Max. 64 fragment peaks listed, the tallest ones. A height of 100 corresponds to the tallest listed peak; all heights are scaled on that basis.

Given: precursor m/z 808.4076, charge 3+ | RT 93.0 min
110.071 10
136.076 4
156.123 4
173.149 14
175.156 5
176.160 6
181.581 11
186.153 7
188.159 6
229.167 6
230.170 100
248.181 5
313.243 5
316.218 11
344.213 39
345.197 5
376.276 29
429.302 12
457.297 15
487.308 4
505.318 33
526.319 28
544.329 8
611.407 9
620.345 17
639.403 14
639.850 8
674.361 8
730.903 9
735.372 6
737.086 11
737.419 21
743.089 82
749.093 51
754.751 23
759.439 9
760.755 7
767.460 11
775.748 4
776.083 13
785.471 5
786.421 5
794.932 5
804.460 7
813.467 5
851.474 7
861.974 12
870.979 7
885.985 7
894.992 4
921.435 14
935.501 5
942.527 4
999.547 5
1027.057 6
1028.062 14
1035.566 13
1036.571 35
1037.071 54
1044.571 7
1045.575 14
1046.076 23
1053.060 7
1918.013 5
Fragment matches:
- whole tag, 230.170
- a1, 316.218
- b1, 344.213
- y1, 376.276
- a2, 429.302
- b2, 457.297
- y2-H2O, 487.308
- y2, 505.318
- b3-H3PO4, 526.319
- int. K(+229.16)GE, 544.329
- y3, 620.345
- b4-H3PO4, 639.403
- y7 2+, 639.850
- y8-H3PO4 2+, 674.361
- y9-H3PO4 2+, 730.903
- y4, 735.372
- b5-H3PO4, 767.460
- precursor-H3PO4 3+, 775.748
- y10-H3PO4 2+, 794.932
- y11-H3PO4 2+, 851.474
- y6, 921.435
Top candidate: (+229.16)-NLS(+79.97)IQLS(+79.97)K(+229.16)GEDDEK(+229.16) (0.99)
Modifications: a TMT 6/10/11-plex tag on the N-terminus, phosphorylation on S3, phosphorylation on S7, a TMT 6/10/11-plex tag on K8 and a TMT 6/10/11-plex tag on K14
Error: +0.3 ppm
Explained intensity: 41%
Backbone bonds with an ion: 8 of 13
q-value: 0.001
Source protein: Uncharacterized protein (PF3D7_1134300, Q8II21)
Observed mass: 2422.201 Da
Residues whose order the peaks leave open: S3-S7, G9-E10

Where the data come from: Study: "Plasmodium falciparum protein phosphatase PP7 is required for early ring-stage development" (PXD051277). The sample is from Plasmodium falciparum 3D7. The enzyme used for digestion was trypsin. Tandem mass spectra were obtained on Orbitrap Eclipse by means of HCD fragmentation.